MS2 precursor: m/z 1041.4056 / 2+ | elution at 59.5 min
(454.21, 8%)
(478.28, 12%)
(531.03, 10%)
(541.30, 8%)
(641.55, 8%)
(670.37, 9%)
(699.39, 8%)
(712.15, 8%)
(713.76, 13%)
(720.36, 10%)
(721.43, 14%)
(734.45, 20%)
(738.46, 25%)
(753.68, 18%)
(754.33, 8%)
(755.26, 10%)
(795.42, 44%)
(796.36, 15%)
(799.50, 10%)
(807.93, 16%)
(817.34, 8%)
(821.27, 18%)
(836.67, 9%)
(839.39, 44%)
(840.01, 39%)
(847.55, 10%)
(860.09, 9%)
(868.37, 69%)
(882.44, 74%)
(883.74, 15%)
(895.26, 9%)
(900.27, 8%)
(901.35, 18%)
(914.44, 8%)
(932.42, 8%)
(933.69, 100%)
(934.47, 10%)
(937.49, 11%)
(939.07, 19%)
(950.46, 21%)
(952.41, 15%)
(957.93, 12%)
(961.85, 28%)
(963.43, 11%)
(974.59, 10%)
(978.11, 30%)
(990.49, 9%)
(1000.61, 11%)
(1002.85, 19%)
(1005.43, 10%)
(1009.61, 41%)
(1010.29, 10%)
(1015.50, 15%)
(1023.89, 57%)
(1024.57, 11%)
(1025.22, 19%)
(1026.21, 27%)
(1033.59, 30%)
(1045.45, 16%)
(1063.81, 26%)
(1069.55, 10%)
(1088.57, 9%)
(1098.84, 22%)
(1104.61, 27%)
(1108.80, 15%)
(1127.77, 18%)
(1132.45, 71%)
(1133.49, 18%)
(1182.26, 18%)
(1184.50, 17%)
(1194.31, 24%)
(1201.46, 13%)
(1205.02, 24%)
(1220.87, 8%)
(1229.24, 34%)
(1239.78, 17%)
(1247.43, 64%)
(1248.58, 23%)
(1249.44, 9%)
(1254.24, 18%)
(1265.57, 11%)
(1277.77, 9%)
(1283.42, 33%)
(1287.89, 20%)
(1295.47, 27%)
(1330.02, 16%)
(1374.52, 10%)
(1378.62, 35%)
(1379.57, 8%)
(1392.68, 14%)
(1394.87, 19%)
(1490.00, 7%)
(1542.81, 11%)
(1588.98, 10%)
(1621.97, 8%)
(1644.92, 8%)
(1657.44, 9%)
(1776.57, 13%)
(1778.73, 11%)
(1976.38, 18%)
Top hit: SEMGPWM[+15.9949]DSYSGPYGDMR
Chance of being right: 0.70
Other contenders: SEM[+15.9949]GPWMDSYSGPYGDMR [0.25]; SEMGPW[+15.9949]MDSYSGPYGDMR [0.05]
The doubt is over which residue is modified.
Protein: Androgen receptor (AR, P10275) | Protein's organism: Homo sapiens | Neutral mass: 2080.797 Da
What each peak is for the leading candidate: 478.28 (y(4)+), 641.55 (y(5)+), 670.37 (b(6)-H2O+), 720.36 (y(6)-H2O+), 721.43 (y(6)-NH3+), 738.46 (y(6)+), 795.42 (y(7)+), 796.36 (y(7)+ iso1), 817.34 (b(7)-H2O+), 839.39 (y(14)++), 882.44 (y(8)+), 932.42 (b(8)-H2O+), 933.69 (y(16)++), 950.46 (b(8)+), 1045.45 (y(9)+), 1132.45 (y(10)+), 1133.49 (y(10)+ iso1), 1247.43 (y(11)+), 1248.58 (y(11)+ iso1), 1776.57 (b(16)+)

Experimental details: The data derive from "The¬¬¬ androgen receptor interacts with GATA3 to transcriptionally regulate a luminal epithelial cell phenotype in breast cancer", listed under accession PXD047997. Biological source: Homo sapiens. Sample conditions: material: breast cancer cell line chromatin; extract: chromatin immunoprecipitation (RIME). Cleavage enzyme: trypsin. The spectra come from LTQ Orbitrap Velos, and fragmentation was by CID. Fragment tolerance: 0.5 m/z.